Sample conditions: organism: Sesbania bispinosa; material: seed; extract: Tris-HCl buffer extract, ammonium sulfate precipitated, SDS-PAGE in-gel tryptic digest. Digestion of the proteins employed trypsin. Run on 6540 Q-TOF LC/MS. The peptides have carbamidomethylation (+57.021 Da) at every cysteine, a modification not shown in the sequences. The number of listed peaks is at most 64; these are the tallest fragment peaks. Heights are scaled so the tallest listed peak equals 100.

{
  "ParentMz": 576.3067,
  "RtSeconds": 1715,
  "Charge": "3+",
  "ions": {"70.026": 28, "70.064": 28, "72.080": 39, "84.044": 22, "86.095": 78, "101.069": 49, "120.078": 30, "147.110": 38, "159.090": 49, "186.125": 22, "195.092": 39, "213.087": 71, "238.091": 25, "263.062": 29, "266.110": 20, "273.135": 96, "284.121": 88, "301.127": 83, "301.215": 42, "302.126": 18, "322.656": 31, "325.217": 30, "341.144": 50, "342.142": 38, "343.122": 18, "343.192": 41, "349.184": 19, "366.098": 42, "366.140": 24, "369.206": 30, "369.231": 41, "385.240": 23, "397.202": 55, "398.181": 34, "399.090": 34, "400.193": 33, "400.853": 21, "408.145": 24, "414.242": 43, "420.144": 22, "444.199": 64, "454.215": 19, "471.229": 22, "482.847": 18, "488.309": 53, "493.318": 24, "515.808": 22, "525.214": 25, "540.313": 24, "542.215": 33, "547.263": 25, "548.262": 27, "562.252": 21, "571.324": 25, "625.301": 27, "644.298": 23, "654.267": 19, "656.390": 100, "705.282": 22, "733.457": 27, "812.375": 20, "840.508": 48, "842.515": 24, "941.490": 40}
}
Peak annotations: 656.39 y6 | 273.14 a2 | 284.12 int PAD | 301.13 b2 | 86.10 Imm-L/I | 397.20 int LPAD | 488.31 y4 | 341.14 int PDQ | 101.07 Imm-Q | 159.09 Imm-W | 840.51 y8 | 72.08 Imm-V | 147.11 y1 | 400.19 b3 | 120.08 Imm-F | 70.06 Imm-P | 547.26 b4 | 385.24 y7(2+) | 84.04 Imm-Q-NH3 | 302.13 b2 M+1
Best hit: NWVFPDQALPADLIK (near certain, 99%)
Mass error: -6.2 ppm; Explained intensity: 44%; Neutral mass: 1725.898 Da; Order taken from the database: N1-W2, P5-Q7, P10-A11, D12-I14